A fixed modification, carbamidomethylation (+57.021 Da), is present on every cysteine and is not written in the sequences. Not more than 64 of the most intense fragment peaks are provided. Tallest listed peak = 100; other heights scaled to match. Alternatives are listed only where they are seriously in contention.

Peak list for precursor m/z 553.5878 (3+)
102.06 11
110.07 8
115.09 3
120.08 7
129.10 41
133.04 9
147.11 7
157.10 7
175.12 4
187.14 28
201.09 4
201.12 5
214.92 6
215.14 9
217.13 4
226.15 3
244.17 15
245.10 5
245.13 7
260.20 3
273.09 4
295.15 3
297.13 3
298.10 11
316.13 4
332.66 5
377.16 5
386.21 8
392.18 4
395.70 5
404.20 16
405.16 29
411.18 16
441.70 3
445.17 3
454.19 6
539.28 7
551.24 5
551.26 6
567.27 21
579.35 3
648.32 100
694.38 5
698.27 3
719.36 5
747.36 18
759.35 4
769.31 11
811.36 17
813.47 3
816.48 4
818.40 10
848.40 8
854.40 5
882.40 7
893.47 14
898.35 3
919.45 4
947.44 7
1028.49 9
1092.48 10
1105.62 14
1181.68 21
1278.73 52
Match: GVCHIPM[+15.9949]AEPFCPK (0.99)
Chemical formula: C72H111N19O20S3 | Monoisotopic mass: 1657.7415 Da | Protein: S-methyl-5'-thioadenosine phosphorylase (MTAP, Q13126) | Order not shown by the fragments: G1-V2, C3-H4
Peak assignments: y1 at 147.11; y2 at 244.17; y3 at 404.20; y4 at 551.26; y5 at 648.32; y7 at 848.40; y9 at 1092.48; b2 at 157.10; b4 at 454.19; b5 at 567.27; b6²⁺ at 332.66; b7 at 811.36; b8 at 882.40; b8²⁺ at 441.70; y2-H2O at 226.15; y6-H2O at 759.35; y9-CH4SO at 1028.49; b7-CH4SO at 747.36; b8-CH4SO at 818.40; b9-CH4SO at 947.44; a2 at 129.10; a5 at 539.28; a8 at 854.40; internal AE at 201.09; internal PF-CO at 217.13; internal PM[+15.9949] at 245.10; internal PF at 245.13; internal CH at 298.10; internal PM[+15.9949]A at 316.13; internal PFC at 405.16; internal CHI at 411.18; internal PM[+15.9949]AE at 445.17; Imm-E at 102.06; Imm-H at 110.07; Imm-F at 120.08; Imm-C(cam) at 133.04

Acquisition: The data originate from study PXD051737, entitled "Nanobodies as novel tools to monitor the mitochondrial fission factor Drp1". organism=Homo sapiens. Conditions of this sample: strain: U2OS; material: cell lysate pull-down (bound fraction); extract: nanotrap immunoprecipitation. enzyme=trypsin. Instrument | Q Exactive HF. Processing: isotope clusters collapsed and converted to charge 1; other peaks left as measured.